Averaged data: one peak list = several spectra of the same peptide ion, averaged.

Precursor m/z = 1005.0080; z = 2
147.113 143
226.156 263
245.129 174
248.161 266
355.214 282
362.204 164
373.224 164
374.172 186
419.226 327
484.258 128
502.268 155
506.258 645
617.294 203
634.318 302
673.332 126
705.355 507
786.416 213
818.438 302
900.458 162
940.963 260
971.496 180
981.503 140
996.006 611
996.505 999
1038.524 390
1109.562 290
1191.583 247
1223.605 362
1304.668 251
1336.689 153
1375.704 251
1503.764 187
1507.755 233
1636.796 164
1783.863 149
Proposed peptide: KPFEGNLNAGYLAQSGNTK - 99%
PTMs: none
Elemental formula: C88H137N25O29
Calculated monoisotopic mass: 2008.0014 Da
Cleavages seen: 17 of 18
Protein's organism: Escherichia coli
Order not shown by the fragments: G5-N6
Fragment ions: 147.113 [y1] | 226.156 [b2] | 245.129 [internal-PF] | 248.161 [y2] | 355.214 [b3-H2O] | 362.204 [y3] | 373.224 [b3] | 374.172 [internal-PFE] | 419.226 [y4] | 484.258 [b4-H2O] | 502.268 [b4] | 506.258 [y5] | 617.294 [y6-NH3] | 634.318 [y6] | 673.332 [b6] | 705.355 [y7] | 786.416 [b7] | 818.438 [y8] | 900.458 [b8] | 940.963 [y18^2] | 971.496 [b9] | 981.503 [y9] | 996.006 [precursor-H2O^2] | 996.505 [precursor-NH3^2] | 1038.524 [y10] | 1109.562 [y11] | 1191.583 [b11] | 1223.605 [y12] | 1304.668 [b12] | 1336.689 [y13] | 1375.704 [b13] | 1503.764 [b14] | 1507.755 [y15] | 1636.796 [y16] | 1783.863 [y17]

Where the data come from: Taxon: Escherichia coli. Dissociation method: HCD.